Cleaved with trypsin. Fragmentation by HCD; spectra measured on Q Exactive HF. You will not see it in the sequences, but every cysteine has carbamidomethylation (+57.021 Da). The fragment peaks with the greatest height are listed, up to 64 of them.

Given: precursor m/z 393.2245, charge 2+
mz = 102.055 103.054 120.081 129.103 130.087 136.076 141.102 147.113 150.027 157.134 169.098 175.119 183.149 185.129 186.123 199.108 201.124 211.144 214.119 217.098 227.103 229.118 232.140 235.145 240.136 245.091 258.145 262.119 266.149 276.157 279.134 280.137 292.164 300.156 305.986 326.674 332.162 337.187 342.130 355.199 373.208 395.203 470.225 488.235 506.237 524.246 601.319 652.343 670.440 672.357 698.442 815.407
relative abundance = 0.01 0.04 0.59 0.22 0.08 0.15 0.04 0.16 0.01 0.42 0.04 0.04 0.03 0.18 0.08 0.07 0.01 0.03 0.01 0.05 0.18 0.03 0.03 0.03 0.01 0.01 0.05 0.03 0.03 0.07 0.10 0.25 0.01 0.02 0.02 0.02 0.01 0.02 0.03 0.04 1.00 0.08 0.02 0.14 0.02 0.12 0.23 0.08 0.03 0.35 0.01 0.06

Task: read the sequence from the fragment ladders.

A precursor at m/z 393.2245 with charge 2+ means a neutral mass of 784.434 Da.

y series from the C-terminal end, starting value H2O + H+ (19.018):
y1 147.113: +128.095 = K
y2 276.157: +129.044 = E
y3 373.208: +97.051 = P
y4 488.235: +115.027 = D
y5 601.319: +113.084 = L/I
y6 672.357: +71.038 = A
Last y -> MH+ (whole peptide): 113.08 = L/I

For the matched peptide, LAIDPEK, the calculated mass is 784.433 Da. The ladders do not distinguish L from I.

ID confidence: firm, 99%
Annotation: 102.06 [imm. E], 129.10 [y(1)-H2O], 130.09 [y(1)-NH3], 147.11 [y(1)], 157.13 [a(2)], 185.13 [b(2)], 199.11 [int(PE-CO)], 201.12 [int(ID-CO)], 227.10 [int(PE)], 229.12 [int(ID)], 258.15 [y(2)-H2O], 276.16 [y(2)], 300.16 [int(AID)], 342.13 [int(DPE)], 355.20 [y(3)-H2O], 373.21 [y(3)], 470.23 [y(4)-H2O], 488.24 [y(4)], 601.32 [y(5)], 672.36 [y(6)]